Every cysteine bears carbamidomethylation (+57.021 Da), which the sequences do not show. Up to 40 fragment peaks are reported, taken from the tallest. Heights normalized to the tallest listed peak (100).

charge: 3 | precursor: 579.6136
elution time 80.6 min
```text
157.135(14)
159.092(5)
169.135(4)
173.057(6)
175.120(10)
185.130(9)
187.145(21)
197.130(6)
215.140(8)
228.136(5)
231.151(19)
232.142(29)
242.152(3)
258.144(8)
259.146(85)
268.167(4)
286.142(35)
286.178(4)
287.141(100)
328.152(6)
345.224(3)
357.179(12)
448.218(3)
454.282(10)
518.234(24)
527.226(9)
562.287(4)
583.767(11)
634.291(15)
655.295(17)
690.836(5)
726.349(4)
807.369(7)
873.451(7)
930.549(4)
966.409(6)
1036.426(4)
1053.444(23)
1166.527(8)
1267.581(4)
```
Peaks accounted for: 286.142 (b3) | 232.142 (y2) | 518.234 (y5) | 1053.444 (y10) | 187.145 (internal LT-CO) | 655.295 (y6) | 634.291 (y12^2) | 157.135 (internal LA-CO) | 357.179 (b4) | 583.767 (y11^2) | 175.120 (y1) | 527.226 (y10^2) | 185.130 (internal LA) | 258.144 (a3) | 215.140 (internal LT) | 1166.527 (y11) | 197.130 (internal LT-H2O) | 173.057 (b2) | 328.152 (y6^2) | 966.409 (y9) | 690.836 (y13^2) | 268.167 (internal ALT-H2O) | 1267.581 (y12) | 286.178 (internal ALT) | 726.349 (y14^2) | 242.152 (internal GLA)
Top candidate: DGLALTLSN(-17.03)DVHGNDGR (confidence 70%)

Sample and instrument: Source organism: Bombyx mori. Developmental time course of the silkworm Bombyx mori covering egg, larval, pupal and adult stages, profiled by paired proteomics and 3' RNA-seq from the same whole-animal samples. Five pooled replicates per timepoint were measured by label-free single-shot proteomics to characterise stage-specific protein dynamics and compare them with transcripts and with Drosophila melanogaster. Protease used: trypsin. MS instrument: Orbitrap Exploris 480 | fragmentation: HCD.